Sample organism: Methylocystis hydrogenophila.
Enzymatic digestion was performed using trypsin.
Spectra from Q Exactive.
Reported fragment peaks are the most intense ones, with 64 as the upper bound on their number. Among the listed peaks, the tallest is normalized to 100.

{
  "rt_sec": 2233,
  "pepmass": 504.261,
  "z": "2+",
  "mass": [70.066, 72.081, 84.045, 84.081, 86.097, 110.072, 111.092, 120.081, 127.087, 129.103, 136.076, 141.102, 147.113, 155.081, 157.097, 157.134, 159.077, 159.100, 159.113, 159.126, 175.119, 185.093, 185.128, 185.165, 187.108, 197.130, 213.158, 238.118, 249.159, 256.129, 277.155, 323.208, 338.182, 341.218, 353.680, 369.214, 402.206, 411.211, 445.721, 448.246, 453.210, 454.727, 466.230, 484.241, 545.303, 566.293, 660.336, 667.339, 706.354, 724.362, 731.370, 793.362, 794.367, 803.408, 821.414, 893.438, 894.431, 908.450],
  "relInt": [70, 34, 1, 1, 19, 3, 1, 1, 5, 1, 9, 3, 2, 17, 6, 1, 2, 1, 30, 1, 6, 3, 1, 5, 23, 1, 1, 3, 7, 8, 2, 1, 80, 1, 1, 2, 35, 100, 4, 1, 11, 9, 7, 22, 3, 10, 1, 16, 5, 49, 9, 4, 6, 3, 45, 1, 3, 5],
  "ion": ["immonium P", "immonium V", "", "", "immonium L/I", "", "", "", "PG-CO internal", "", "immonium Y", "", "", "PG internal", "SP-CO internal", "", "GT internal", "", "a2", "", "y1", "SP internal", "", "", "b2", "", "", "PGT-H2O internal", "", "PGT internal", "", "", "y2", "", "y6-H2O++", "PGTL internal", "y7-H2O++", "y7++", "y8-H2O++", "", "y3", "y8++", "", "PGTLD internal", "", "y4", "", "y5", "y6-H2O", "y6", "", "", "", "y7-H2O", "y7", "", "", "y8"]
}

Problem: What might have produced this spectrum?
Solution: VSPGTLDYR 0.99
Probable co-eluting peptide: LYADIEQR, charge 2, m/z 504.26; its peaks: 277.155 -> b2, 545.303 -> y4, 660.336 -> y5, 731.370 -> y6, 894.431 -> y7